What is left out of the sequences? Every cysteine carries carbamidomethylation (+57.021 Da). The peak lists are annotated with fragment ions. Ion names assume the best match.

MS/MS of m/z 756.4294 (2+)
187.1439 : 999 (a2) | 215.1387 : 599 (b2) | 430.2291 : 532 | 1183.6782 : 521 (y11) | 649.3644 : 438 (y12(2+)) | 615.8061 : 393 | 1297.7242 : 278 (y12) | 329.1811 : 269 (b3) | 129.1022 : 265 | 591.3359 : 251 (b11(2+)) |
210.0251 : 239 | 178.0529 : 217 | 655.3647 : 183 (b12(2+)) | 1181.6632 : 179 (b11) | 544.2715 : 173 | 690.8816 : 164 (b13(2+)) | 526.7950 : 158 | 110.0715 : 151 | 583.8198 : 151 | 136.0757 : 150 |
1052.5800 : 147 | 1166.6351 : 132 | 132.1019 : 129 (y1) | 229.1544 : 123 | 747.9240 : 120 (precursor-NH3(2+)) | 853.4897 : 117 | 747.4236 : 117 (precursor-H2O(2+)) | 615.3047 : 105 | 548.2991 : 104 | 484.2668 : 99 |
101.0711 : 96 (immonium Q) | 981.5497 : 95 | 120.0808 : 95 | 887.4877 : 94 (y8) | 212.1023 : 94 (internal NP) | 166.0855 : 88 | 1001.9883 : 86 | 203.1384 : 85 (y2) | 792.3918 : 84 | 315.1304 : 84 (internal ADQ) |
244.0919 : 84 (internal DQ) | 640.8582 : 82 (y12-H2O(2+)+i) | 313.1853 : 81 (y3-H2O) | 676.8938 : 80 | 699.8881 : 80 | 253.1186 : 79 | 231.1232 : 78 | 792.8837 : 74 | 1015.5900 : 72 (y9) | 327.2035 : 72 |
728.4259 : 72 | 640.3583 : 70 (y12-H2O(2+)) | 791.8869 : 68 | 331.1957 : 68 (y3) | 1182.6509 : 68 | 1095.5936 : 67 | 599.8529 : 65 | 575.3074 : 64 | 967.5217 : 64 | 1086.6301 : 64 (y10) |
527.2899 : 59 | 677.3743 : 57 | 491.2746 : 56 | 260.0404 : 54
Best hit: TINPAKRITADQAL (99%)
Calculated mass: 1510.8467 Da; Bonds covered: 8 of 13; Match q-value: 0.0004; Protein: Calcium/calmodulin-dependent protein kinase type II subunit gamma (CAMK2G, Q13555); Protein positions: 254-267; Observed mass: 1510.844 Da

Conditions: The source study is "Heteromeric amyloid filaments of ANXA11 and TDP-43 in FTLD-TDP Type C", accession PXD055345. Sample species: Homo sapiens. Experimental condition: material: prefrontal cortex, sarkosyl-insoluble filament extract; clinical group: FTLD-TDP type C; extract: sarkosyl-insoluble, chymotrypsin digest; fraction: 3. Protein digestion was performed with chymotrypsin. Data were collected with HCD fragmentation on Q Exactive Plus.